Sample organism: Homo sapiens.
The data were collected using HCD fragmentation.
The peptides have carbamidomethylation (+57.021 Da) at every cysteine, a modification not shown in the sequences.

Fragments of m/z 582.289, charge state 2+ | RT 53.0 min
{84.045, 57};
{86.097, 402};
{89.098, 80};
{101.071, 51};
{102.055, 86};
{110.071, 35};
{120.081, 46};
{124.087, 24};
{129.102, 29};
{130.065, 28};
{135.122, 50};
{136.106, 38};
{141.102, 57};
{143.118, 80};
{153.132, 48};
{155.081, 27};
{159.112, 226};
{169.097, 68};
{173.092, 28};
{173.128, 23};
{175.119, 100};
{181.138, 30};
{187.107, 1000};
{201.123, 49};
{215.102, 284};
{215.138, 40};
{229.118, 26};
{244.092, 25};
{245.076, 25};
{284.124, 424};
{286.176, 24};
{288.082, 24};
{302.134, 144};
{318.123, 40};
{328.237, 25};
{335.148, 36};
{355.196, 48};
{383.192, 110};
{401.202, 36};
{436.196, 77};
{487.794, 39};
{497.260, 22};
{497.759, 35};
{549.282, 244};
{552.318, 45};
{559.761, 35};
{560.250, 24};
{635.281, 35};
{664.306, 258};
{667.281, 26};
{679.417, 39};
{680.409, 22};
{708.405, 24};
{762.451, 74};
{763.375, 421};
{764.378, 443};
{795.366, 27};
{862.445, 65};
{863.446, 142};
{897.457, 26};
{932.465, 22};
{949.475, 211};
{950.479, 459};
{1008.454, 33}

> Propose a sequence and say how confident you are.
{"N(deam)VSVVDLTCR": "firm, 99%"}

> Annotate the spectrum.
86.10 -> immonium L/I, 175.12 -> y1, 187.11 -> a2, 201.12 -> internal DL-CO, 215.10 -> b2, 215.14 -> internal LT, 229.12 -> internal DL, 284.12 -> b3-H2O, 286.18 -> internal VSV, 302.13 -> b3, 318.12 -> y2-NH3, 335.15 -> y2, 383.19 -> b4-H2O, 401.20 -> b4, 436.20 -> y3, 549.28 -> y4, 664.31 -> y5, 763.38 -> y6, 862.45 -> y7, 949.48 -> y8